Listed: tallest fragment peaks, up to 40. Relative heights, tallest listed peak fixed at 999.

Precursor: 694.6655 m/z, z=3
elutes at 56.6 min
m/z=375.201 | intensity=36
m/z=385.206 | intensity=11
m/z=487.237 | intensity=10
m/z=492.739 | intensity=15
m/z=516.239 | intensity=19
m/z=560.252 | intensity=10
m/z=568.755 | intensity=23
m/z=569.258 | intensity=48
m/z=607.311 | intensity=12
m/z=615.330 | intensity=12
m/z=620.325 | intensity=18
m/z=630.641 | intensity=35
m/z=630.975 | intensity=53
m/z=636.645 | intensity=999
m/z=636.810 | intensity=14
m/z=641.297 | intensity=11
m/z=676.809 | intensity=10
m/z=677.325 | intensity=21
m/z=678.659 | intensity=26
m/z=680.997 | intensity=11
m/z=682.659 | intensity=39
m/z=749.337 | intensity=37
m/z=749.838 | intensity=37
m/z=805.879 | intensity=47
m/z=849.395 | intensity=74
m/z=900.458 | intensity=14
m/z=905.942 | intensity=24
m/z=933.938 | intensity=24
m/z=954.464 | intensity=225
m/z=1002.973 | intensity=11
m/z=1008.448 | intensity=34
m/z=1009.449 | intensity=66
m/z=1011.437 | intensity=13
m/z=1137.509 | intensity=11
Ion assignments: 385.206 -> b4 | 607.311 -> y5 | 636.645 -> y17^3+ | 641.297 -> y11^2+ | 749.337 -> y13^2+ | 749.838 -> y13^2+ isotope | 805.879 -> y14^2+ | 849.395 -> y15^2+ | 905.942 -> y16^2+ | 954.464 -> y17^2+
Ranking: {"SSPLSLESNSSKEETIMDK": "90%"}
Molecular formula: C85H144N22O36S
Theoretical neutral mass: 2080.9834 Da
Mass error: -4.2 ppm
Backbone bonds with an ion: 7 of 18
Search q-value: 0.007

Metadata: Protein digestion was performed with trypsin. The measurements used LTQ Orbitrap Velos as the mass spectrometer and CID for fragmentation.